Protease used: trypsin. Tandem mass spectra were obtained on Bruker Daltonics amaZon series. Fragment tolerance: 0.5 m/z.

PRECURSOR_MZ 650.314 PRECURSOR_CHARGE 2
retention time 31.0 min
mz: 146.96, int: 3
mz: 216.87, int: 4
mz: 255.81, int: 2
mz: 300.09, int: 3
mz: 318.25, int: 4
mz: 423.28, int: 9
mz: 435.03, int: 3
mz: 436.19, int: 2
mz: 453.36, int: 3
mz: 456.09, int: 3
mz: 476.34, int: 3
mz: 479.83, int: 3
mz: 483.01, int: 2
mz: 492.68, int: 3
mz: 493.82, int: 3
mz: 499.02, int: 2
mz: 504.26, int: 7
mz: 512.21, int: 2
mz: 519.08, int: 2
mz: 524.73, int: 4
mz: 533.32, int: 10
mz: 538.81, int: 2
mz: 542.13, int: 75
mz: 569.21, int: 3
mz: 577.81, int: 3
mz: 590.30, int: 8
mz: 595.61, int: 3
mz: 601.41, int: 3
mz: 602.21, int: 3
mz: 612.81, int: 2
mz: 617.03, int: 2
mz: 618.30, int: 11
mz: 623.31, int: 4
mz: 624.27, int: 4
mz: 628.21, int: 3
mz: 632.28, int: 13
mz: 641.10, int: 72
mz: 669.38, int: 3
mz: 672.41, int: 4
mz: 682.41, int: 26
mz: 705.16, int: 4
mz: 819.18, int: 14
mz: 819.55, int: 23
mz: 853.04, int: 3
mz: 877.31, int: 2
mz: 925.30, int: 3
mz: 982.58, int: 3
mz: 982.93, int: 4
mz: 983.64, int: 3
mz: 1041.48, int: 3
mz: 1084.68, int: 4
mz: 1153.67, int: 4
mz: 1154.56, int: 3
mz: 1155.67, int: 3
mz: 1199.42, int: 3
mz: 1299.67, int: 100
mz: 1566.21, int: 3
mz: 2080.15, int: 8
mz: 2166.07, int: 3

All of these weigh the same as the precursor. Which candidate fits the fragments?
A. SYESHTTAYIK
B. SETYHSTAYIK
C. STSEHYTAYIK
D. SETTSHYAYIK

(B)
How many b and y ions does each candidate match? 7 for A, 14 for B, 8 for C and 9 for D.

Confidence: 0.99
Fragment ions: 146.96 = y1 | 423.28 = y3 | 682.41 = y6 | 819.55 = y7 | 982.58 = y8 | 542.13 = y9^2 | 318.25 = b3 | 618.30 = b5 | 705.16 = b6 | 877.31 = b8 | 1153.67 = b10 | 476.34 = y4-H2O | 533.32 = y9-H2O^2 | 300.09 = b3-H2O | 453.36 = a4 | 590.30 = a5 | 641.10 = precursor-H2O^2 | 1154.56 = b10 isotope